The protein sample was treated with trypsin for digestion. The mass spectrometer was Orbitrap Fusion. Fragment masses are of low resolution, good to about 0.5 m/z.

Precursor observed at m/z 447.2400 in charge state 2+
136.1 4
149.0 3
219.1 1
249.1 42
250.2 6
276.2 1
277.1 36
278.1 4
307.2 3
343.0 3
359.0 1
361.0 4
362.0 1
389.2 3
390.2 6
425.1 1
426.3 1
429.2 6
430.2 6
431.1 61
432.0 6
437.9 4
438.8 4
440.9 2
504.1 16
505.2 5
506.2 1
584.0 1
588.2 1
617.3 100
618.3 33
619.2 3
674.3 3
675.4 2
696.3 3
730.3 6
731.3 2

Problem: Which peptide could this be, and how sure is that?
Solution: YLIDNGAK
Confidence: 0.99

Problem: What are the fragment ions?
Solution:
* 249.1 = a2
* 277.1 = b2
* 389.2 = y4
* 390.2 = b3
* 504.1 = y5
* 505.2 = b4
* 506.2 = b4 isotope
* 617.3 = y6
* 618.3 = y6 isotope

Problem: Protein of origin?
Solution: Phosphoglycerate kinase (KP509_10G078900, A0A8T2TYZ2), residues 145 to 152; the same sequence is also encoded elsewhere (other genes: 1).

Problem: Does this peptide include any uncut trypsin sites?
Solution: The peptide contains none.

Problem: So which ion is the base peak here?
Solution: m/z 617.3 is assigned as y6, that is, the last 6 residues (IDNGAK), charge 1+.

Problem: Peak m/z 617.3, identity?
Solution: Assignment for m/z 617.3: y6, i.e. the last 6 residues (IDNGAK), charge 1+.